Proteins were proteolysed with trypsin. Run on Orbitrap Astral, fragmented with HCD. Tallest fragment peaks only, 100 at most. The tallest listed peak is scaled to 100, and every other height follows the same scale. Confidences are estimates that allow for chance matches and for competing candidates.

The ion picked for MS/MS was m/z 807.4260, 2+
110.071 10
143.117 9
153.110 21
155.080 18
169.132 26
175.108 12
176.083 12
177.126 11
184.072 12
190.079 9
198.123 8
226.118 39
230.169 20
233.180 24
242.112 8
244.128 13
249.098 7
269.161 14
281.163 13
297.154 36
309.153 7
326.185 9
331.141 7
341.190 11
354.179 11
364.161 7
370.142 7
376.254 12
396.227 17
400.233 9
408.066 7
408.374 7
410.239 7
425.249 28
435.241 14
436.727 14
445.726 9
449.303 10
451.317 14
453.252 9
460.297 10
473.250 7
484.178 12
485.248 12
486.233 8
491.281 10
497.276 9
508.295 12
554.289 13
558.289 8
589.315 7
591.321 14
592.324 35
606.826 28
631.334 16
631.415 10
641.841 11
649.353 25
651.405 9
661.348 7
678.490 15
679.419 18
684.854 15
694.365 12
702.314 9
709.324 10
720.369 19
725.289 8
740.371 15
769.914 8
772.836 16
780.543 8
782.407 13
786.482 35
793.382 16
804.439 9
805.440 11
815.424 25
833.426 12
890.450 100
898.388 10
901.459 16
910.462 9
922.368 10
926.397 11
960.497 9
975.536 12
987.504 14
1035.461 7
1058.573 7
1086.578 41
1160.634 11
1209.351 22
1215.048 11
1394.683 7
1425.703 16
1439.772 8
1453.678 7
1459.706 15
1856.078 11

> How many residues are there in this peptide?
16 residues long.

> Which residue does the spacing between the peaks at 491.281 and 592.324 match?
For a gap of 101.043, the match is threonine (T), with residue mass 101.048.

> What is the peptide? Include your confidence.
* (+304.21)-GETGPSGPVGPAGAVG [secure]

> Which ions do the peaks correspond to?
890.450 b(7) | 1086.578 b(9) | 226.118 internal GPA | 297.154 internal PAGA | 592.324 b(3) | 649.353 b(4) | 815.424 b(6)-H2O | 396.227 internal PAGAV | 631.334 b(4)-H2O | 987.504 b(8) | 833.426 b(6) | 175.108 y(2) | 805.440 a(6) | 491.281 b(2) | 1439.772 b(14) | 242.112 internal GPS

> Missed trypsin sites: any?
No missed cleavages.

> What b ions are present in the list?
b2, b3, b4, b6, b7, b8, b9 and b14.

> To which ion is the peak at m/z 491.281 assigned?
The identity of the m/z 491.281 peak is b(2): the first 2 residues (GE), charge 1+.